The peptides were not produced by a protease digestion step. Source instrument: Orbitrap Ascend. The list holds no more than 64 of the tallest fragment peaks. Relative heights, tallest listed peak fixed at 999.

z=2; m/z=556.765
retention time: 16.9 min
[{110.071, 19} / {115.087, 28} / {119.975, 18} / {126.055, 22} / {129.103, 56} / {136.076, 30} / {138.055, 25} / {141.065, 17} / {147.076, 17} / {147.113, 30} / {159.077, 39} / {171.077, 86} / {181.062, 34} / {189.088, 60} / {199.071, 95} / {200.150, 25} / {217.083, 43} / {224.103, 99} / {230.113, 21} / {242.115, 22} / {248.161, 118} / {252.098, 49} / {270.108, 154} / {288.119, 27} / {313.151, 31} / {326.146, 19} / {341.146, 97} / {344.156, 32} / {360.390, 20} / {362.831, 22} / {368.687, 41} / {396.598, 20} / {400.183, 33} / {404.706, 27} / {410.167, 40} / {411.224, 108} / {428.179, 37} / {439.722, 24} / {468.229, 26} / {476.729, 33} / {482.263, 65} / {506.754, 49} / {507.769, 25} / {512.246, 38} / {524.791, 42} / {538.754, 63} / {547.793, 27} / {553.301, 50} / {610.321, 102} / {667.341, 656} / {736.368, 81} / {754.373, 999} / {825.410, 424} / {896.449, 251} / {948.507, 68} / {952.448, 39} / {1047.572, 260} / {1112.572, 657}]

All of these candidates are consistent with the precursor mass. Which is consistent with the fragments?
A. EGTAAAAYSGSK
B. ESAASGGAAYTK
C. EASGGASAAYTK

The answer is B, ESAASGGAAYTK. b and y ions matched to peaks: 4 for A, 12 for B and 7 for C.

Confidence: 0.99
Ions assigned: 147.113 = y1, 248.161 = y2, 411.224 = y3, 482.263 = y4, 553.301 = y5, 610.321 = y6, 667.341 = y7, 754.373 = y8, 825.410 = y9, 896.449 = y10, 217.083 = b2, 288.119 = b3, 129.103 = y1-H2O, 736.368 = y8-H2O, 368.687 = y8-H2O 2+, 439.722 = y10-H2O 2+, 199.071 = b2-H2O, 270.108 = b3-H2O, 341.146 = b4-H2O, 428.179 = b5-H2O, 189.088 = a2, 141.065 = int(SA-H2O), 159.077 = int(SA), 230.113 = int(SAA), 136.076 = immonium Y